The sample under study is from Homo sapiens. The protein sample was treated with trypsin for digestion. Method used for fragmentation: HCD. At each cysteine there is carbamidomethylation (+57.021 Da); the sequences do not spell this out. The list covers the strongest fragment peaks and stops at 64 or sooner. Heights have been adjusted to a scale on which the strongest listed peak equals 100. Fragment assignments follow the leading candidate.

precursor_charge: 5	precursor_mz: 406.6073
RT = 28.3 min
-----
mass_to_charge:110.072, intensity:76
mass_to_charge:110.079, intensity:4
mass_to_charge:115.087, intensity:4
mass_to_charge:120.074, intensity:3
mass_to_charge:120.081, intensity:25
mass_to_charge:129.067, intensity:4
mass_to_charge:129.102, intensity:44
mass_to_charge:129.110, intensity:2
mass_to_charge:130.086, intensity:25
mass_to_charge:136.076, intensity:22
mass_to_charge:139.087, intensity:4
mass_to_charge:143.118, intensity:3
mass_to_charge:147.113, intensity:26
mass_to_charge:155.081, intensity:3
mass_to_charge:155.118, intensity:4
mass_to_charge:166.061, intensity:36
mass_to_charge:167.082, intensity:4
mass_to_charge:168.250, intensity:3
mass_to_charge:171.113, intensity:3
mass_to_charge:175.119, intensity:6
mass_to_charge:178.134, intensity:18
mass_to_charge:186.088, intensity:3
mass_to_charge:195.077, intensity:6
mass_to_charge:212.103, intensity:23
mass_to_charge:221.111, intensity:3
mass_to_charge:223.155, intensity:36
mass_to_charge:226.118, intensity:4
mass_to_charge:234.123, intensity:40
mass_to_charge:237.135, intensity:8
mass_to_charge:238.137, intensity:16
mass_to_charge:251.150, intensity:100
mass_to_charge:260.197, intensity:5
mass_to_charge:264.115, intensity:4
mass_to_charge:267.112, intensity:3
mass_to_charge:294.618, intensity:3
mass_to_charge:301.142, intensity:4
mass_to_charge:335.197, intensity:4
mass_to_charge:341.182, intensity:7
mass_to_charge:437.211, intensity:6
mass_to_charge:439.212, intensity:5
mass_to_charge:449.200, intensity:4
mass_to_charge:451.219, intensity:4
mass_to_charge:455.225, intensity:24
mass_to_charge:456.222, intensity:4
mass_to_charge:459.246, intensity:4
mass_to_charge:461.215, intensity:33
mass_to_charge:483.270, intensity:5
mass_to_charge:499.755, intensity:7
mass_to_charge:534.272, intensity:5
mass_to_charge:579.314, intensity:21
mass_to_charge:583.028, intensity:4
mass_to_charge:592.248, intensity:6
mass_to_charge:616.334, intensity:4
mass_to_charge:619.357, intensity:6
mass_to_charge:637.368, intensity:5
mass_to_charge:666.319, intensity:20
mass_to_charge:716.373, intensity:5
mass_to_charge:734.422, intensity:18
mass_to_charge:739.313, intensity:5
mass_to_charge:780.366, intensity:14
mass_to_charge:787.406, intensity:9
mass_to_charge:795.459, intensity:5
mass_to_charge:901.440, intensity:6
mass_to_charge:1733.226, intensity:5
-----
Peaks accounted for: y1 +K (147.113), y2 +L (260.197), y5 +GDF (579.314), y6 +H (716.373), y7 +A (787.406), y9^2+ +PN (499.755), b2 +LH (251.150), y1-H2O (129.102), y1-NH3 (130.086), a2 (223.155), int. NA (186.088), int. NP (212.103), int. PDK (341.182), int. PDKN (455.225), int. PNAHGD (592.248), int. PDKNPN (666.319), Imm-H (110.072), Imm-F (120.081)
Interpretation: LHPDKNPNNPNAHGDFLK picked at isotope +1 - high
Calculated mass: 2026.9973 Da
Matched intensity: 56%